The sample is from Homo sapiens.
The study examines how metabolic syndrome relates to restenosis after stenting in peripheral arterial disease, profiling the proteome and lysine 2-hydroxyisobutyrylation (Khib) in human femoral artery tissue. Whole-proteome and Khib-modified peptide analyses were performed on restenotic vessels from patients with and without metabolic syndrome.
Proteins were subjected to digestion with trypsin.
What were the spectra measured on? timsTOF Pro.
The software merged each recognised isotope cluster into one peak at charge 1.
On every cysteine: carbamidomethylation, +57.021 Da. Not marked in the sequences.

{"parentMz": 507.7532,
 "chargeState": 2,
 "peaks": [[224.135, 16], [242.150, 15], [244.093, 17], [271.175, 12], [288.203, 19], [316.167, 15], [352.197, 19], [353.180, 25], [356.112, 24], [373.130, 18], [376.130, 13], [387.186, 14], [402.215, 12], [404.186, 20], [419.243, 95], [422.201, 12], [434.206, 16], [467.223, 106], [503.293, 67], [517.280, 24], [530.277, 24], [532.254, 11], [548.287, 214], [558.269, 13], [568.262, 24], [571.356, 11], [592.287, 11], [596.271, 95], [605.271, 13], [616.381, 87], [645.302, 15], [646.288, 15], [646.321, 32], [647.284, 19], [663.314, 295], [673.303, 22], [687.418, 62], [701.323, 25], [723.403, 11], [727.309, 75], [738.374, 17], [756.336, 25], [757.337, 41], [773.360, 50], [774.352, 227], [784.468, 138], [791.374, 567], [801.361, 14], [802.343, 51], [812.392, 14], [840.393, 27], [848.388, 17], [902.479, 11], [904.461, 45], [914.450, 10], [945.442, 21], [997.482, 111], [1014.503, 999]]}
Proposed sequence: not identified
Measured neutral mass: 1013.492 Da